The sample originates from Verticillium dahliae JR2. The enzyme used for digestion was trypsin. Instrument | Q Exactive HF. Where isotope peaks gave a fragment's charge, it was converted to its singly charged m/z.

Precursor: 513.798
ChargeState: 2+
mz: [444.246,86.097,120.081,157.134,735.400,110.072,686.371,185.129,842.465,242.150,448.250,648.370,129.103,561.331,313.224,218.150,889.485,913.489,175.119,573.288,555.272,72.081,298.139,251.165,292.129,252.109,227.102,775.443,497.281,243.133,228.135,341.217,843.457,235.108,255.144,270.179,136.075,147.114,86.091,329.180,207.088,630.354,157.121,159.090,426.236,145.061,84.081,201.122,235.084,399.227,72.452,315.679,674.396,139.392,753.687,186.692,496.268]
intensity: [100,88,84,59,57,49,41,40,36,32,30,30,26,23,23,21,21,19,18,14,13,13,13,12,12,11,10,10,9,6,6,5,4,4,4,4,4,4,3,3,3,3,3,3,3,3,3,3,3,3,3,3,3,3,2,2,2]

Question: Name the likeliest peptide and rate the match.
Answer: LAGVLEPEAK
ID confidence: 90%

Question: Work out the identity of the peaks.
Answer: 72.081 imm(V) | 84.081 imm(K-17) | 86.097 imm(L/I) | 129.103 y1-18 | 147.114 y1 | 157.134 a2 | 185.129 b2 | 201.122 y2-17 | 218.150 y2 | 227.102 internal EP | 228.135 internal AGV | 242.150 b3 | 243.133 internal LE | 270.179 internal GVL | 298.139 internal PEA | 313.224 a4 | 329.180 y3-18 | 341.217 b4 | 399.227 internal GVLE | 426.236 y4-18 | 444.246 y4 | 448.250 y9-18^2 | 555.272 y5-18 | 573.288 y5 | 686.371 y6 | 842.465 y8

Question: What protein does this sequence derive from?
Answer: GMP synthase [glutamine-hydrolyzing] (BJF96_g199, A0A2J8D3U7), residues 302 to 311.

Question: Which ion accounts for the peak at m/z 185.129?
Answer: m/z 185.129 represents b2, namely the first 2 residues (LA), charge 1+.

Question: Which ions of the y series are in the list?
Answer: y1, y2, y4, y5, y6 and y8.